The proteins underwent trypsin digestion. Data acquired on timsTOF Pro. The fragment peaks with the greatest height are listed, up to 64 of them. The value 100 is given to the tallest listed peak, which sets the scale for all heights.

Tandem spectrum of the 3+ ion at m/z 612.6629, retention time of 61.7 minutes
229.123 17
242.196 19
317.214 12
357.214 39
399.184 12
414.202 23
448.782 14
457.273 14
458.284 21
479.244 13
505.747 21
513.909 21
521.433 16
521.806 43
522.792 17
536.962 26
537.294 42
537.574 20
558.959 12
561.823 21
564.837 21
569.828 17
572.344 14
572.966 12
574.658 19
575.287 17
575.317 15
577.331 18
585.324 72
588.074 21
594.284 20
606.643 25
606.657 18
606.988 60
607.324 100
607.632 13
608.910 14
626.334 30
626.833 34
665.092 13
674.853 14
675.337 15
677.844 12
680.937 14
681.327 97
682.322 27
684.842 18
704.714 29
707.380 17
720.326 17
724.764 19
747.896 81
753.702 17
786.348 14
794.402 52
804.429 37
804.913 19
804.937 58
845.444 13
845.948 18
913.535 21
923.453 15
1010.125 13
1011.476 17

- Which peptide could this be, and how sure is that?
  1. DLIKDLKSELSGNFEK	99%

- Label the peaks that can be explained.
  m/z 357.21: internal IKD
m/z 457.27: b8++
m/z 505.75: y9++
m/z 569.83: b10-NH3++
m/z 585.32: b5
m/z 594.28: y5
m/z 606.66: parent-H2O+++
m/z 606.99: parent-NH3+++
m/z 607.32: parent-NH3+++ isotope
m/z 626.33: y11++
m/z 626.83: y11++ isotope
m/z 674.85: y12-H2O++
m/z 675.34: y12-NH3++
m/z 681.33: y6
m/z 707.38: b13++
m/z 747.90: y13++
m/z 794.40: y7
m/z 804.43: y14++
m/z 804.94: y14++ isotope
m/z 845.44: b15++
m/z 845.95: b15++ isotope
m/z 913.54: b8
m/z 923.45: y8

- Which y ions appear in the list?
  y5, y6, y7, y8, y9, y11, y13 and y14.